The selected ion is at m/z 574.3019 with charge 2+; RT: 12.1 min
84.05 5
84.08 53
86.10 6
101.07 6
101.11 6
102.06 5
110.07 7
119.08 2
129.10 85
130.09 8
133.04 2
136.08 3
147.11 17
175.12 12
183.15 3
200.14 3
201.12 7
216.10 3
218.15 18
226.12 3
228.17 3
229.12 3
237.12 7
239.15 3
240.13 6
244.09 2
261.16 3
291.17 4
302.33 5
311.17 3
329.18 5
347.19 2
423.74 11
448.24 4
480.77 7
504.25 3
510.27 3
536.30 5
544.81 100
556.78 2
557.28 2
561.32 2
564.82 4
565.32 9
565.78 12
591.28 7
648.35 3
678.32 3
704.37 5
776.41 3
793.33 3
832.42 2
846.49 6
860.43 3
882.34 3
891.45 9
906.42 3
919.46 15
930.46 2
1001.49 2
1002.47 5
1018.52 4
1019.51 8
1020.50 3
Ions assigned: 147.11 [y1], 218.15 [y2], 347.19 [y3], 448.24 [y4], 561.32 [y5], 648.35 [y6], 776.41 [y7], 891.45 [y8], 1019.51 [y9], 930.46 [b8], 1001.49 [b9], 129.10 [y1-H2O], 130.09 [y1-NH3], 200.14 [y2-H2O], 201.12 [y2-NH3], 329.18 [y3-H2O], 1002.47 [y9-NH3], 239.15 [b2-H2O], 240.13 [b2-NH3], 101.11 [a1], 565.78 [precursor-NH3 2+], 84.05 [imm(E-H2O)], 84.08 [imm(K-NH3)], 86.10 [imm(L/I)], 101.07 [imm(Q)], 102.06 [imm(E)]
Call: KQDQSLTEAK - almost certain, 99%
Chemical formula: C47H82N14O19
Monoisotopic mass: 1146.5881 Da
Precursor mass error: +1.0 ppm
Intensity explained: 52%
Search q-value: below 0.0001
Precursor neutral mass: 1146.589 Da
Order taken from the database: none

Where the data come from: The sample material stems from Giardia duodenalis assemblage B. Recorded for this sample: strain: WBC6; material: trophozoites; genotype: wild type (untransfected); medium: modified TYI-S-33. The protease used was trypsin. Spectra were acquired by HCD fragmentation; the instrument was Q Exactive HF.